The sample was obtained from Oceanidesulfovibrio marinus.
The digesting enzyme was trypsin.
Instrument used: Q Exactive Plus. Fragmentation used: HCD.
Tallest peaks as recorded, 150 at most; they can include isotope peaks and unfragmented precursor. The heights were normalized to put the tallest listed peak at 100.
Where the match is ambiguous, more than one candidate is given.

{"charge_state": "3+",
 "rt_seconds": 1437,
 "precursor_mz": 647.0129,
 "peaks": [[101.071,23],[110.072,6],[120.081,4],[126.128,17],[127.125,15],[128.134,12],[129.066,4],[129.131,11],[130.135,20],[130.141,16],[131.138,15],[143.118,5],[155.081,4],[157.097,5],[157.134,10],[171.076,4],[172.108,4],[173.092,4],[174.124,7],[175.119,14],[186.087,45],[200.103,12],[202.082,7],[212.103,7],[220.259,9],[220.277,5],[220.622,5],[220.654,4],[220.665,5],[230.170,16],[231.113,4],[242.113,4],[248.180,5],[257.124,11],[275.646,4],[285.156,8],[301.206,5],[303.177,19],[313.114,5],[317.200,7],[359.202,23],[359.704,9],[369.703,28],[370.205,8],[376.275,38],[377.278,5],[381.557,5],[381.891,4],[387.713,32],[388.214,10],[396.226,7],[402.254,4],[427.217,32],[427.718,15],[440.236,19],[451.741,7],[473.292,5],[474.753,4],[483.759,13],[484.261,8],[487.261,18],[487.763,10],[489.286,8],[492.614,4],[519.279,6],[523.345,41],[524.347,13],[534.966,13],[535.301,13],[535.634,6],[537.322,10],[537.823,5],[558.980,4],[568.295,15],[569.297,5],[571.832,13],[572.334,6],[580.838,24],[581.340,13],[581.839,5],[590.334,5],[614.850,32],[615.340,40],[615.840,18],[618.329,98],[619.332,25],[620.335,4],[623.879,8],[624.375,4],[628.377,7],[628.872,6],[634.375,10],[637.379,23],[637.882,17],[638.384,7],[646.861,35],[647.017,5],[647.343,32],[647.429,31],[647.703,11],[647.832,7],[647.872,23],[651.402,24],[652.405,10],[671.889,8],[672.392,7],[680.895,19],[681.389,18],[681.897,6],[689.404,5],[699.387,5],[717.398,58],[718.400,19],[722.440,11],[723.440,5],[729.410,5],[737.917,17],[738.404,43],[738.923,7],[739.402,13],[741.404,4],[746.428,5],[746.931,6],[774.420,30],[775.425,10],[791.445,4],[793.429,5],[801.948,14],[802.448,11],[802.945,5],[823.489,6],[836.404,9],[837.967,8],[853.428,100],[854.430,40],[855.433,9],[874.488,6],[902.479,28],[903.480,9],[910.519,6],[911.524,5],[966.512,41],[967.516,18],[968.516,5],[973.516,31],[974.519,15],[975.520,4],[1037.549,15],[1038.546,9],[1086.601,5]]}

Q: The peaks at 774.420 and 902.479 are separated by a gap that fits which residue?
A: The gap amounts to 128.059; the matching residue is glutamine (Q) at residue mass 128.059.

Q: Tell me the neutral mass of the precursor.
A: 1938.017 Da, from (m/z − 1.00728) × 3.

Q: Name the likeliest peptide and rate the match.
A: (tmt)-ATSEVGQAIN(deam)GIQHGAR (confidence 99%)

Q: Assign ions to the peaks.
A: 101.07 imm. Q, 110.07 imm. H, 126.13 tag reporter, 127.13 tag reporter, 128.13 tag reporter, 129.07 internal-GA, 129.13 tag reporter, 130.14 tag reporter, 130.14 tag reporter, 131.14 tag reporter, 157.10 internal-VG, 172.11 internal-QA-28, 175.12 y1, 186.09 internal-GQ, 200.10 internal-QA, 220.62 y4(2+), 230.17 cleaved tag, 257.12 internal-GQA, 285.16 internal-VGQ, 301.21 b1, 303.18 y3, 369.70 y7(2+), 370.21 internal-GQAI, 402.25 b2, 427.22 y8(2+), 427.72 y8(2+) isotope, 440.24 y4, 483.76 y9(2+), 484.26 y9(2+) isotope, 489.29 b3, 519.28 y10(2+), 568.30 y5, 569.30 y5 isotope, 590.33 a4, 618.33 b4, 619.33 b4 isotope, 620.34 b4 2nd isotope, 689.40 a5, 699.39 b5-18, 717.40 b5, 718.40 b5 isotope, 738.40 y7, 739.40 y7 isotope, 746.43 a6, 774.42 b6, 775.43 b6 isotope, 836.40 y8-17, 853.43 y8, 854.43 y8 isotope, 855.43 y8 2nd isotope, 874.49 a7, 902.48 b7, 903.48 b7 isotope, 966.51 y9, 967.52 y9 isotope, 968.52 y9 2nd isotope, 973.52 b8, 974.52 b8 isotope, 975.52 b8 2nd isotope, 1037.55 y10, 1038.55 y10 isotope, 1086.60 b9

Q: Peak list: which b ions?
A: b1, b2, b3, b4, b5, b6, b7, b8 and b9.

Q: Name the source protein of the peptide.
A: HAMP domain-containing protein (E8L03_05900, A0ABX6NFC7), residues 502 to 518; it is shared, with other genes numbering 1.

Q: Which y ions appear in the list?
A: y1, y3, y4, y5, y7, y8, y9 and y10.